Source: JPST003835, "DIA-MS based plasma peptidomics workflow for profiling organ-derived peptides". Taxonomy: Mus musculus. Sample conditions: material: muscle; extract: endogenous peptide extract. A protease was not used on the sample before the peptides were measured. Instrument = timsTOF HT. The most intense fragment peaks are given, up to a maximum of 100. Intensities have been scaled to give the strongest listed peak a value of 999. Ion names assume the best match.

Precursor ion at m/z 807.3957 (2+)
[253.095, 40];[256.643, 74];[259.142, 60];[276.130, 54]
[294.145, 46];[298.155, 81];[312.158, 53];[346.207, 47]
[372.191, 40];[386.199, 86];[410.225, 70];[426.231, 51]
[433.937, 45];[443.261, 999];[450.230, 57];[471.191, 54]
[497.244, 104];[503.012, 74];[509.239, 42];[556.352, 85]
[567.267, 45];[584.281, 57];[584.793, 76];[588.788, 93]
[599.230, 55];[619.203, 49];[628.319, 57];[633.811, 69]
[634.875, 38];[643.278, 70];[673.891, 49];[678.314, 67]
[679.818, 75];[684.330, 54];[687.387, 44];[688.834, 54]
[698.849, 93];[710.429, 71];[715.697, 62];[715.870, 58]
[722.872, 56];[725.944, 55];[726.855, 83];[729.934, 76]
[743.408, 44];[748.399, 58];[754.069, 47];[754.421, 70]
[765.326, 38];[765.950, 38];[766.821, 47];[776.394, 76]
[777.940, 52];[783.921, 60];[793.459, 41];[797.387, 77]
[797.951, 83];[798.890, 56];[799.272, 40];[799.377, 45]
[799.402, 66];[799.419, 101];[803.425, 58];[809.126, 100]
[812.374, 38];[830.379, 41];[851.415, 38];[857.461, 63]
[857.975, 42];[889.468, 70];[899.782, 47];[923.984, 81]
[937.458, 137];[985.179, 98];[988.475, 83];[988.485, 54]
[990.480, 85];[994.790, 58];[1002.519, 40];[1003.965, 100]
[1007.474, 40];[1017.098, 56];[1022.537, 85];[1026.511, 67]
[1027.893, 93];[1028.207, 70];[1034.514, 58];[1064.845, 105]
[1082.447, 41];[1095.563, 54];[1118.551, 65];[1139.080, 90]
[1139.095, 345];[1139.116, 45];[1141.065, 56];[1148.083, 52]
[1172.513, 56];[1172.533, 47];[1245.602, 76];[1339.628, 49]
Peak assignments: {"346.207": "y3", "426.231": "y4-NH3", "443.261": "y4", "497.244": "b6", "798.890": "parent-NH3²⁺", "1245.602": "y12", "1339.628": "b14"}
Plausible peptides:
1. DVGPGALCTEEVPAQK [90%]
Mods: none
Elemental formula: C68H112N18O25S
Precursor error: +0.1 ppm
Matched intensity: 18%
Backbone bonds with an ion: 5 of 15
Source protein: Zinc finger protein 469 (Zfp469, A0A571BEL3)
Species: Mus musculus
Order not shown by the fragments: D1-P4, G5-A6, L7-V12, Q15-K16